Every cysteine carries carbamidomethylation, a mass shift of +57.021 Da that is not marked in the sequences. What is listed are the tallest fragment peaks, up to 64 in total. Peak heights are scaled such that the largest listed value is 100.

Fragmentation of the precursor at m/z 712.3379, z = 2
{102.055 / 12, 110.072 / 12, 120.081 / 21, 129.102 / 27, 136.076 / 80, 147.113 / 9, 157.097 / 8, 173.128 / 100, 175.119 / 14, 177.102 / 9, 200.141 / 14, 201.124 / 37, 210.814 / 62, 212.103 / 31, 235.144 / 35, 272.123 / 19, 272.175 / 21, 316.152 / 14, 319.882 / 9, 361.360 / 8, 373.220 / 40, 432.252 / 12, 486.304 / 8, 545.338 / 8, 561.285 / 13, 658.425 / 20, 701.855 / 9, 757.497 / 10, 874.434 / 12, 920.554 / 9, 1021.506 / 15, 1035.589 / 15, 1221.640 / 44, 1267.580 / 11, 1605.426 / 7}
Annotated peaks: no assignments
Likeliest peptide: unknown
Precursor neutral mass: 1422.661 Da

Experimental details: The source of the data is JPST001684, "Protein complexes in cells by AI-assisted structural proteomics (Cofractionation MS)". Sample species: Bacillus subtilis subsp. subtilis str. 168. Recorded for this sample: strain: 168. Cleavage enzyme: trypsin. The spectra were recorded on Q Exactive.